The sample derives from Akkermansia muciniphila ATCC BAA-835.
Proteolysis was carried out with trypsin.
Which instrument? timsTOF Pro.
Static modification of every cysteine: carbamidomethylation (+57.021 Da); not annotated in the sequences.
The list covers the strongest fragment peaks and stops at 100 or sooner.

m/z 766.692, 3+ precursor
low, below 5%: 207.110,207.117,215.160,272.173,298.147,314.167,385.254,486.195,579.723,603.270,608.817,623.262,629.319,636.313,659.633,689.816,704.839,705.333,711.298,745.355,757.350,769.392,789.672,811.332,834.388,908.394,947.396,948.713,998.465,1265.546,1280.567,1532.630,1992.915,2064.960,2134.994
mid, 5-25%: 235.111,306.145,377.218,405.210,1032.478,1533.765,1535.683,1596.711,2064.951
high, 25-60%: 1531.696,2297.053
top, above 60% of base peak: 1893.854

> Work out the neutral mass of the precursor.
First m/z − 1.00728, then × 3: 2297.054 Da.

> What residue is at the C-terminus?
Residue: arginine (R).

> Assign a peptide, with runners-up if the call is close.
YAAVPEAGMHHNIYDEDIPR, 99%

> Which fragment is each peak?
mz,ion
207.110,a(2)
235.111,b(2)
272.173,y(2)
306.145,b(3)
377.218,a(4)
385.254,y(3)
405.210,b(4)
623.262,internal PEAGMH
629.319,y(5)
636.313,y(10)^2+
704.839,y(11)^2+
834.388,y(14)^2+
1032.478,y(18)^2+
1596.711,y(13)
1893.854,y(16)
1992.915,y(17)
2134.994,y(19)

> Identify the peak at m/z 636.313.
The ion observed at m/z 636.313 is y(10)^2+. It represents the last 10 residues (HNIYDEDIPR), charge 2+.